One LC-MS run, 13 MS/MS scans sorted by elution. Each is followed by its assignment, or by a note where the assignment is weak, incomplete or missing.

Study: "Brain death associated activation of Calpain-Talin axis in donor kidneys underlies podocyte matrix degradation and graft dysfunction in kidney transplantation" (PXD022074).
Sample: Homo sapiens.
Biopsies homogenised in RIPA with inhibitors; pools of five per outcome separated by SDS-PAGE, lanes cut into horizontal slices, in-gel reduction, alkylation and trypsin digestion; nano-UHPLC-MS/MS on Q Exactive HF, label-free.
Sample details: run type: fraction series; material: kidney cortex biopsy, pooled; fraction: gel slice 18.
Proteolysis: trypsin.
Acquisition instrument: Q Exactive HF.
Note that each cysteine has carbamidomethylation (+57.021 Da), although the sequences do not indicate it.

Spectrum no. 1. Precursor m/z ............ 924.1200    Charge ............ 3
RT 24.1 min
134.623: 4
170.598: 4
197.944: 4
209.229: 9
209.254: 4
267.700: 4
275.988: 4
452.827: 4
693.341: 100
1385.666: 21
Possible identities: none found

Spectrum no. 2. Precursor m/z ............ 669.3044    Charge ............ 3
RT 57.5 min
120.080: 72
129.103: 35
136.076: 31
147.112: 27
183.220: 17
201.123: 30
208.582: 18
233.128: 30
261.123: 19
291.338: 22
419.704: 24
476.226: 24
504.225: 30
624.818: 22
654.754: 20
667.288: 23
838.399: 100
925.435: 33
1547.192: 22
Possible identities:
1) (+26.02)-FSGWYDADLSPAGHEEAK - weak, 40%
Marked peaks: y1 at 147.11 | y4 at 476.23 | y8 at 838.40 | y8++ at 419.70 | y9 at 925.44 | b2 at 261.12 | b4 at 504.23 | b5 at 667.29 | y1-H2O at 129.10 | y2-NH3 at 201.12 | a2 at 233.13 | imm(F) at 120.08 | imm(Y) at 136.08

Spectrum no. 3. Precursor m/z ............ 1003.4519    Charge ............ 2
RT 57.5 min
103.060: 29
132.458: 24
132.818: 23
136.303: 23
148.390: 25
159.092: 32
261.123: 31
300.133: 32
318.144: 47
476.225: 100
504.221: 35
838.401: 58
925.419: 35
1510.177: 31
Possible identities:
1) (+26.02)-FSGWYDADLSPAGHEEAK - weak, 40%
Marked peaks: y4 at 476.23 | y8 at 838.40 | y9 at 925.42 | b2 at 261.12 | b3 at 318.14 | b4 at 504.22 | b3-H2O at 300.13 | imm(W) at 159.09

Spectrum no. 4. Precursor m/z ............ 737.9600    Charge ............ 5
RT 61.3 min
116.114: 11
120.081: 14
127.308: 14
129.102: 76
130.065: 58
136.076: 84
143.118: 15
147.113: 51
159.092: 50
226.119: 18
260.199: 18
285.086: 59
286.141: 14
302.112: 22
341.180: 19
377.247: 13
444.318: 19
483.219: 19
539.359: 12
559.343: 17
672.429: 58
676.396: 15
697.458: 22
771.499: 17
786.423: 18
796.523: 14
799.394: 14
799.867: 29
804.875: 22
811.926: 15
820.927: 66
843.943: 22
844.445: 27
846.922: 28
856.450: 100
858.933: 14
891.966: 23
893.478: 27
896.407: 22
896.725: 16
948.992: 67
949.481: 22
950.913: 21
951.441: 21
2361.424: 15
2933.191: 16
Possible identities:
1) WDPDKAGDKPHMQ(+0.98)TYEVDLNKCGPMVLDALIK - weak, 60%
2) WDPDKAGDKPHMQTYEVDLNKCGPMVLDALIK as its M+1 isotope - very weak, 15%
A deamidated peptide is hard to tell from a heavier isotope of the unmodified one.
Marked peaks (top candidate): y1 at 147.11 | y2 at 260.20 | y4 at 444.32 | y5 at 559.34 | y6 at 672.43 | y7 at 771.50 | y14++ at 786.42 | y15++ at 843.94 | y16++ at 893.48 | b2 at 302.11 | b14++ at 804.88 | b16++ at 950.91 | b23+++ at 896.41 | y1-H2O at 129.10 | y7-H2O++ at 377.25 | y17-H2O++ at 948.99 | y17-NH3++ at 949.48 | int. PDK at 341.18 | imm(Y) at 136.08 | imm(W) at 159.09 | y15++ iso1 at 844.45

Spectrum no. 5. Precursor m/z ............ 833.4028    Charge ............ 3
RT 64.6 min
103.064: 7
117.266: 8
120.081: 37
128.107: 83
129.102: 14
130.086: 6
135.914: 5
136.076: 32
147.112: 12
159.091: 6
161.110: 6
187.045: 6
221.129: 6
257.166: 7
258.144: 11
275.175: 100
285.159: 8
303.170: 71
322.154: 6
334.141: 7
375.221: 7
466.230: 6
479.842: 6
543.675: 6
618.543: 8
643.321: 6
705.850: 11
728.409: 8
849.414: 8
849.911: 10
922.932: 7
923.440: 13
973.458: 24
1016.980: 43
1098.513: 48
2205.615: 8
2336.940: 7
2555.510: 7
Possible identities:
1) (+42.01)-LFYSTFATDDRKEGMTAFVEK - very weak, 35%
Marked peaks: y1 at 147.11 | y3 at 375.22 | y12++ at 705.85 | y15++ at 849.41 | y16++ at 922.93 | y18++ at 1016.98 | y19++ at 1098.51 | b2 at 303.17 | b3 at 466.23 | b8 at 973.46 | y1-H2O at 129.10 | y1-NH3 at 130.09 | y2-H2O at 258.14 | b2-H2O at 285.16 | a1 at 128.11 | a2 at 275.18 | imm(F) at 120.08 | imm(Y) at 136.08 | y15++ iso1 at 849.91 | y16++ iso1 at 923.44

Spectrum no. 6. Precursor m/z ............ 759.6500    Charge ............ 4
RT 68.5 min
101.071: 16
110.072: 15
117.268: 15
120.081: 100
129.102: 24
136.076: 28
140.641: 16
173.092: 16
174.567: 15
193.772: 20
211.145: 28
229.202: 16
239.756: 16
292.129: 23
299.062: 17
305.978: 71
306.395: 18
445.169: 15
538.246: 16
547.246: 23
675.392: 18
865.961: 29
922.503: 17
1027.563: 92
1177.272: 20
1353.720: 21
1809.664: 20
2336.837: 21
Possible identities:
1) EADFYQVQPLIEALQEKEVELSKAEK as its M+1 isotope - weak, 60%
Marked peaks: y6 at 675.39 | y15++ at 865.96 | y16++ at 922.50 | y18++ at 1027.56 | y1-H2O at 129.10 | b4-H2O at 445.17 | a2 at 173.09 | int. PL at 211.15 | int. YQ at 292.13 | imm(Q) at 101.07 | imm(F) at 120.08 | imm(Y) at 136.08

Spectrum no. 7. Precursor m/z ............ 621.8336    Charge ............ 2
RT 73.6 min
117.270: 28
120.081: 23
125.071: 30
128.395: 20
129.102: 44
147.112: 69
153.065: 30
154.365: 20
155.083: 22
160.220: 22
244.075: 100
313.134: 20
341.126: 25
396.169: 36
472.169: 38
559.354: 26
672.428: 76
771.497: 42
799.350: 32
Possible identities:
1) (+26.02)-CGPMVLDALIK - strong, 90%
Marked peaks: y1 at 147.11 | y5 at 559.35 | y6 at 672.43 | y7 at 771.50 | b2 at 244.08 | b3 at 341.13 | b4 at 472.17 | b7 at 799.35 | y1-H2O at 129.10 | a3 at 313.13 | int. GP at 155.08

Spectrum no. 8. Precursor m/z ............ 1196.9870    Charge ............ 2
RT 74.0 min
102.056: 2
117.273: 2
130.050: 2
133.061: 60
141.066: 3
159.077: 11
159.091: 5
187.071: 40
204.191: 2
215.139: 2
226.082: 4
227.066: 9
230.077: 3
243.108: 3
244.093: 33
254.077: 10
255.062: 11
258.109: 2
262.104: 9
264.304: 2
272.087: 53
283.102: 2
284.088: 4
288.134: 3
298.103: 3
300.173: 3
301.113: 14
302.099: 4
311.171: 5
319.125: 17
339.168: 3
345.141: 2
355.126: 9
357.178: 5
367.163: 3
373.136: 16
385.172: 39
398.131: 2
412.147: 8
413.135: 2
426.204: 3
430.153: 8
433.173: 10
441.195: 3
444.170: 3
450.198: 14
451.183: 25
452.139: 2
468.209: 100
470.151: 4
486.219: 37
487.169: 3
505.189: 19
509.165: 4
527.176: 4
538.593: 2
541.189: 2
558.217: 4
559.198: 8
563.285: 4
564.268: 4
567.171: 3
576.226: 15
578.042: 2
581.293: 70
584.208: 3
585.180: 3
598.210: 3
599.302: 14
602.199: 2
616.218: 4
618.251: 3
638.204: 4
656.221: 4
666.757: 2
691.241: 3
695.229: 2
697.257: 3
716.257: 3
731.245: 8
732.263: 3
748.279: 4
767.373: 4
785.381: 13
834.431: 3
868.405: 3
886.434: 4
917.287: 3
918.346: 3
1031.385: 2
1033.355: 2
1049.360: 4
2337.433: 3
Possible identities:
1) (+42.01)-DNLTLWTSENQGDEGDAGEGEN - strong, 90%
Marked peaks: y1 at 133.06 | y2 at 262.10 | y3 at 319.13 | y5 at 505.19 | y6 at 576.23 | y8 at 748.28 | y11 at 1049.36 | b2 at 272.09 | b3 at 385.17 | b4 at 486.22 | b5 at 599.30 | b6 at 785.38 | b7 at 886.43 | y3-H2O at 301.11 | y3-NH3 at 302.10 | y4-H2O at 430.15 | y6-H2O at 558.22 | y6-NH3 at 559.20 | y8-NH3 at 731.25 | b2-H2O at 254.08 | b2-NH3 at 255.06 | b3-H2O at 367.16 | b4-H2O at 468.21 | b5-H2O at 581.29 | b6-H2O at 767.37 | a1 at 130.05 | a2 at 244.09 | a3 at 357.18 | int. EG-CO at 159.08 | int. EG at 187.07 | int. LT at 215.14 | int. NQ at 243.11 | int. AGE at 258.11 | int. WT at 288.13 | int. LW at 300.17 | int. EGDA at 373.14 | imm(E) at 102.06 | imm(W) at 159.09

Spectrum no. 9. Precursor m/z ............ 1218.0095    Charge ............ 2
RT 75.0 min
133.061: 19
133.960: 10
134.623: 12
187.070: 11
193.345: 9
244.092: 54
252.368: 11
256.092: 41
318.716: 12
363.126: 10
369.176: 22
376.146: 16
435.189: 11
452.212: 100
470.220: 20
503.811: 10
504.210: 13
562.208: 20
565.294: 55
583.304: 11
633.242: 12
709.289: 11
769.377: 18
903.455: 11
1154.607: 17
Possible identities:
1) (+26.02)-DNLTLWTSDTQGDEAEAGEGGEN - weak, 40%
Marked peaks: y1 at 133.06 | y4 at 376.15 | y6 at 562.21 | y7 at 633.24 | b2 at 256.09 | b3 at 369.18 | b4 at 470.22 | b5 at 583.30 | b6 at 769.38 | y2-H2O at 244.09 | b4-H2O at 452.21 | b5-H2O at 565.29 | int. GE at 187.07

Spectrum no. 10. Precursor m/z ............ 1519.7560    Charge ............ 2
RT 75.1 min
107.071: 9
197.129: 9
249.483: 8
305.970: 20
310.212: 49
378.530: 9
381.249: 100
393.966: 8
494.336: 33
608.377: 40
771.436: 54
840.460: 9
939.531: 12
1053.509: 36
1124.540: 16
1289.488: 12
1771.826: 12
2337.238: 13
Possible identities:
1) (+26.02)-LGLALNYSVFYYEIQNAPEQACHLAK - weak, 40%
Marked peaks: y9 at 1053.51 | y10 at 1124.54 | y15 at 1771.83 | b2 at 197.13 | b3 at 310.21 | b4 at 381.25 | b5 at 494.34 | b6 at 608.38 | b7 at 771.44 | b8-H2O at 840.46 | b9-H2O at 939.53

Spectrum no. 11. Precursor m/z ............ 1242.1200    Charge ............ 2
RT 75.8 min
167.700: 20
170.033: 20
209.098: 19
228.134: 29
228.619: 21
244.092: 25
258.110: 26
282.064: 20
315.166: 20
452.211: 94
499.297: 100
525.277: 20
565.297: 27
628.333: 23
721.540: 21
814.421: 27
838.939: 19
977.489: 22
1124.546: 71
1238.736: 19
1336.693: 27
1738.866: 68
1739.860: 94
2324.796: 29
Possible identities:
1) GKELDSNPFASLVFYWEPLNR as its M+1 isotope - weak, 60%
2) GKELDSN(+0.98)PFASLVFYWEPLNR - very weak, 30%
A deamidated peptide is hard to tell from a heavier isotope of the unmodified one.
Marked peaks (top candidate): y4 at 499.30 | y5 at 628.33 | y6 at 814.42 | y7 at 977.49 | y8 at 1124.55 | y10 at 1336.69 | y14 at 1738.87 | b3 at 315.17 | int. LN at 228.13 | y14 iso1 at 1739.86

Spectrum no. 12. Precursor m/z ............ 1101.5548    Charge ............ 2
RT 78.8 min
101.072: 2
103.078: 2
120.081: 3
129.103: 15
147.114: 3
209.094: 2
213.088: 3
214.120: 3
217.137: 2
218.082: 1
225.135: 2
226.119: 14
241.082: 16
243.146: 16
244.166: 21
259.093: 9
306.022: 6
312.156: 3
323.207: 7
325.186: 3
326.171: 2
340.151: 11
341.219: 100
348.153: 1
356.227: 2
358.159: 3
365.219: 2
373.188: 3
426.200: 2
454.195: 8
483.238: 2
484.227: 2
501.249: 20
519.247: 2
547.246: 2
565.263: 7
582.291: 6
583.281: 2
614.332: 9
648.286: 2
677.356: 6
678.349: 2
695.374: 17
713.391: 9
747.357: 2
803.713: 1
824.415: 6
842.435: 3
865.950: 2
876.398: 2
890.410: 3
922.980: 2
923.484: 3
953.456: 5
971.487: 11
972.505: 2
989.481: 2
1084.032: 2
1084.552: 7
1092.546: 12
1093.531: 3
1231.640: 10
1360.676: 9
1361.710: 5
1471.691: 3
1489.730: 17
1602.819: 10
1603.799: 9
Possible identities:
1) (+42.01)-TDVNKIEEFLEEVLCPPK - strong, 90%
Marked peaks: y1 at 147.11 | y2 at 244.17 | y3 at 341.22 | y4 at 501.25 | y5 at 614.33 | y9 at 1084.55 | y13 at 1602.82 | y14++ at 865.95 | y15++ at 922.98 | y16++ at 972.51 | b2 at 259.09 | b3 at 358.16 | b6 at 713.39 | b7 at 842.44 | b8 at 971.49 | b10 at 1231.64 | b11 at 1360.68 | b12 at 1489.73 | y1-H2O at 129.10 | y3-H2O at 323.21 | y4-H2O at 483.24 | y4-NH3 at 484.23 | b2-H2O at 241.08 | b3-H2O at 340.15 | b4-H2O at 454.20 | b5-H2O at 582.29 | b5-NH3 at 583.28 | b6-H2O at 695.37 | b7-H2O at 824.42 | b8-H2O at 953.46 | b12-H2O at 1471.69 | prec-H2O++ at 1092.55 | int. VN at 214.12 | int. NK at 243.15 | int. NKI at 356.23 | int. IEEF at 519.25 | imm(F) at 120.08 | y15++ iso1 at 923.48

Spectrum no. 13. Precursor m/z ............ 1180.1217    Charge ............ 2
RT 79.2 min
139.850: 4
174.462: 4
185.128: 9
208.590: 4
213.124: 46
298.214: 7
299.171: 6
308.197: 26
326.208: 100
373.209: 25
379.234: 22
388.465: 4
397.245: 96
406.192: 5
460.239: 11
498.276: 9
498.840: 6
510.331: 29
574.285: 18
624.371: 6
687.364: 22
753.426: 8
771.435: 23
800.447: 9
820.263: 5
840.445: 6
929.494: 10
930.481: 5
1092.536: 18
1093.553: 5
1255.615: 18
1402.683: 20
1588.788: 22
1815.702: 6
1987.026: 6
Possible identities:
1) (+42.01)-LGLALNFSVFYYEILNSPEK - strong, 90%
Marked peaks: y3 at 373.21 | y4 at 460.24 | y5 at 574.29 | y6 at 687.36 | y7 at 800.45 | y8 at 929.49 | y9 at 1092.54 | y10 at 1255.62 | y11 at 1402.68 | y13 at 1588.79 | b2 at 213.12 | b3 at 326.21 | b4 at 397.25 | b5 at 510.33 | b6 at 624.37 | b7 at 771.44 | b17 at 1987.03 | y19-H2O++ at 1093.55 | b3-H2O at 308.20 | b4-H2O at 379.23 | b7-H2O at 753.43 | b8-H2O at 840.45 | a2 at 185.13 | a3 at 298.21 | int. ALN at 299.17